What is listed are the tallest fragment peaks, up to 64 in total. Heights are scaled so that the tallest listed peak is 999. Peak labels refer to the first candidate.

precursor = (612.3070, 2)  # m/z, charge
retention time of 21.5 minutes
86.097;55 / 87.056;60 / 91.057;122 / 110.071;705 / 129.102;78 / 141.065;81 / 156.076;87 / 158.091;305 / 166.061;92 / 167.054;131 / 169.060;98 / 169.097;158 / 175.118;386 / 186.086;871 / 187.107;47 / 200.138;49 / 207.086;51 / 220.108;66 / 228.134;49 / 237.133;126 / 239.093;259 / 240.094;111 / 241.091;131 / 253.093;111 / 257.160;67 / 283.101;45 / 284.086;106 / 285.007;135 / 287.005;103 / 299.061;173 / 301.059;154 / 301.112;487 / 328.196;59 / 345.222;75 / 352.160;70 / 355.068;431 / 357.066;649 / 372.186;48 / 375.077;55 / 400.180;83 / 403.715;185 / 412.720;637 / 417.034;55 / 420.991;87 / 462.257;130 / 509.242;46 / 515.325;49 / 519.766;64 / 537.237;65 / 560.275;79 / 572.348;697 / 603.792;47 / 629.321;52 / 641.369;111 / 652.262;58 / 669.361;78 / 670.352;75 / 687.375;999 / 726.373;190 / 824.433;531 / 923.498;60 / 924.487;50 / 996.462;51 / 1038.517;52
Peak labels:
- 175.118: y1 +R
- 345.222: y3 +AV
- 515.325: y5 +GI
- 572.348: y6 +G
- 687.375: y7 +N[Deamidated]
- 824.433: y8 +H
- 412.720: y8^2
- 923.498: y9 +V
- 462.257: y9^2
- 1038.517: y10 +D
- 519.766: y10^2
- 186.086: b2 +NA
- 301.112: b3 +D
- 400.180: b4 +V
- 537.237: b5 +H
- 652.262: b6 +N[Deamidated]
- 257.160: y2-NH3
- 328.196: y3-NH3
- 670.352: y7-NH3
- 169.060: b2-NH3
- 283.101: b3-H2O
- 284.086: b3-NH3
- 87.056: a1
- 158.091: a2
- 372.186: a4
- 509.242: a5
- 603.792: precursor-NH3^2
- 228.134: int(GGI)
- 237.133: int(VH)
- 253.093: int(HN[Deamidated])
- 352.160: int(DVH)
- 86.097: immonium L/I
- 110.071: immonium H
First choice: NADVHN[Deamidated]GGIAVR
Confidence: 99%
Other candidates: none
Modified residues: deamidation on N6; Monoisotopic mass: 1222.6054 Da; Bond coverage: 8 of 11; Source protein: DNA-directed RNA polymerase subunit beta' (rpoC, A0A0K2G9J9); Taxon: Nitrospira moscoviensis; Observed mass: 1222.599 Da

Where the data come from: Origin (species): Nitrospira moscoviensis. The peptides come from proteins digested with trypsin. Tandem mass spectra were obtained on Q Exactive.